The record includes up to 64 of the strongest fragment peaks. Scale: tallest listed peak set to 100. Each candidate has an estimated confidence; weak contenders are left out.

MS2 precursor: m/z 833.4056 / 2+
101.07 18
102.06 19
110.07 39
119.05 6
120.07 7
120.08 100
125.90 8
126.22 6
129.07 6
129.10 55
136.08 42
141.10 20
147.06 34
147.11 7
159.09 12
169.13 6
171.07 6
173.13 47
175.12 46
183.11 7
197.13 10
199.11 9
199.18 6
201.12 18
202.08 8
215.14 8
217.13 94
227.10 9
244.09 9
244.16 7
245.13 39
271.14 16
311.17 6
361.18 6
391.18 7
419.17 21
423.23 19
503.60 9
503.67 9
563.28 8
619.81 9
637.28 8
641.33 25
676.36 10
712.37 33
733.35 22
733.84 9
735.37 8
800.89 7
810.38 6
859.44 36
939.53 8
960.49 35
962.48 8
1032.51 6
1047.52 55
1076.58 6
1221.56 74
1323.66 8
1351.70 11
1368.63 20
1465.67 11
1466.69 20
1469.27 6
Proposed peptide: TVPFC[Propionamide]STFAAFFTR
Probability: 0.90
Calculated monoisotopic mass: 1664.8021 Da
Precursor mass error: -3.3 ppm
Intensity explained: 57%
Bonds covered: 10 of 13
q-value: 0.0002
Source protein: Transketolase (TKT, P29401)
Position in protein: 382-395
Taxon: Homo sapiens
Order not shown by the fragments: T1-V2, A10-F11, F12-T13
Fragment ions: 120.08 = F immonium, 169.13 = VP-CO internal, 173.13 = a2, 175.12 = y1, 183.11 = b2-H2O, 197.13 = VP internal, 201.12 = b2, 217.13 = PF-CO internal, 245.13 = PF internal, 419.17 = PFC[Propionamide] internal, 423.23 = y3, 641.33 = y5, 712.37 = y6, 733.35 = y12^2, 859.44 = y7, 960.49 = y8, 1047.52 = y9, 1221.56 = y10, 1368.63 = y11, 1465.67 = y12

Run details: Species in the dataset: Mycobacterium tuberculosis and Homo sapiens. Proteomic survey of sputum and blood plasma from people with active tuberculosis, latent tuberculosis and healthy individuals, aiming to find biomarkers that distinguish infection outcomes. Sample details: extract: FASP tryptic digest. Proteins were digested with trypsin. Spectra were acquired by HCD fragmentation; the instrument was Q Exactive.